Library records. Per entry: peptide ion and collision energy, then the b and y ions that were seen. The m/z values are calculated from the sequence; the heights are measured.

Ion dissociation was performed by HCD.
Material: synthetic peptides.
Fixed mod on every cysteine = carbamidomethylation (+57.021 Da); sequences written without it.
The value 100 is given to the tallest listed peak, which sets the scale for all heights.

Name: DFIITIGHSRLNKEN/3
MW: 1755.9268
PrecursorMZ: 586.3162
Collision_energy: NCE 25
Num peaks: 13
133.061 3 y_1
263.103 43 b_2
376.187 28 b_3
430.733 1 y_7^2
489.271 4 b_4
527.773 16 y_9^2
584.315 16 y_10^2
590.318 2 b_5
634.839 72 y_11^2
691.381 100 y_12^2
747.923 48 y_13^2
748.423 38 b_13^2
812.944 1 b_14^2

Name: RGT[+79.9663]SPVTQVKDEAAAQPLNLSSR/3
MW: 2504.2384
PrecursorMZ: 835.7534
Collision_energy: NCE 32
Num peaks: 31
175.119 6 y_1
214.130 6 b_2
349.183 4 y_3
390.176 3 b_7^2
393.727 2 y_7^2
395.144 9 b_3
454.205 2 b_8^2
462.267 4 y_4
482.176 5 b_4
576.310 18 y_5
625.300 11 b_11^2
678.297 17 b_6
689.394 5 y_6
689.822 6 b_12^2
725.340 5 b_13^2
750.394 5 y_14^2
760.859 4 b_14^2
779.345 3 b_7
786.447 100 y_7
796.377 5 b_15^2
860.407 5 b_16^2
907.403 13 b_8
914.505 30 y_8
985.543 42 y_9
1006.472 26 b_9
1056.058 4 y_20^2
1056.580 43 y_10
1127.617 18 y_11
1256.659 10 y_12
1371.686 17 y_13
1499.781 6 y_14

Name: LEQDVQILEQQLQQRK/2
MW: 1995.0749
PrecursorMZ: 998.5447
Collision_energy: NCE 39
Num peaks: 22
147.113 3 y_1
243.134 73 b_2
303.214 19 y_2
371.193 32 b_3
431.272 18 y_3
486.219 58 b_4
559.331 33 y_4
585.288 22 b_5
672.415 29 y_5
713.346 11 b_6
800.474 40 y_6
826.430 4 b_7
928.532 54 y_7
939.515 2 b_8
1057.575 62 y_8
1068.557 2 b_9
1170.659 100 y_9
1283.743 72 y_10
1411.802 44 y_11
1510.870 14 y_12
1625.897 10 y_13
1753.956 2 y_14

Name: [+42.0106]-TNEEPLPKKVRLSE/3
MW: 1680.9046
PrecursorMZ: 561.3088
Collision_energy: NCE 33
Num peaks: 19
148.060 3 y_1
235.092 2 y_2
258.108 4 b_2
366.224 4 y_6^2
387.151 6 b_3
430.272 7 y_7^2
478.798 89 y_8^2
504.278 11 y_4
535.340 10 y_9^2
583.866 100 y_10^2
603.346 19 y_5
648.388 20 y_11^2
712.909 35 y_12^2
731.441 30 y_6
769.930 51 y_13^2
859.536 9 y_7
956.589 72 y_8
1069.673 5 y_9
1166.726 18 y_10